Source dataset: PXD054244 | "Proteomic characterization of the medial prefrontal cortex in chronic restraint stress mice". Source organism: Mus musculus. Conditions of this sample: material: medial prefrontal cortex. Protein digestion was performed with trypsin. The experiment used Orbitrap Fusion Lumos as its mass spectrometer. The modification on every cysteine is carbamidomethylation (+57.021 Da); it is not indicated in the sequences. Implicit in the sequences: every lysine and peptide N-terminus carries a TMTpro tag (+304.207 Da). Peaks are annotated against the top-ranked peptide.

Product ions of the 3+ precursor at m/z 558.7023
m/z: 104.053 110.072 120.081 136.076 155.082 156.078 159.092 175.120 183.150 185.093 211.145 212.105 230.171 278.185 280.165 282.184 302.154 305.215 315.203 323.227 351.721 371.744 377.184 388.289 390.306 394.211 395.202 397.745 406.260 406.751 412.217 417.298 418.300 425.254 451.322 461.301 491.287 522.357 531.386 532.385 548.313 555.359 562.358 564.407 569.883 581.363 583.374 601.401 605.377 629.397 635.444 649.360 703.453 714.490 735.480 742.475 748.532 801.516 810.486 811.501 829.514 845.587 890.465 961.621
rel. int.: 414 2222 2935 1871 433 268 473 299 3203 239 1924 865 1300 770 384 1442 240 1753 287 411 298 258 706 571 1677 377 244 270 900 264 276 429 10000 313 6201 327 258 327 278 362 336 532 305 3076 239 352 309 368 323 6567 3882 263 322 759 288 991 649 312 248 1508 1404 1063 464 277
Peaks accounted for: 451.32 (y1), 564.41 (y2), 635.44 (y3), 748.53 (y4), 845.59 (y5), 418.30 (b1), 629.40 (b3), 742.48 (b4), 829.51 (b5), 811.50 (b5-H2O), 390.31 (a1), 601.40 (a3), 714.49 (a4), 801.52 (a5), 183.15 (internal PL-CO), 185.09 (internal SP), 211.15 (internal PL), 212.11 (internal PN), 282.18 (internal PLA), 305.22 (whole tag)
Best hit: LPNLSPLAIK (99%)
Monoisotopic mass: 1673.0737 Da
Precursor error: +6.8 ppm
Explained intensity: 68%
Cleavages seen: 8 of 9
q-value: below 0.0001
Protein: Small G protein signaling modulator 1 (Sgsm1, Q8BPQ7)
Location: 118-127
Protein's organism: Mus musculus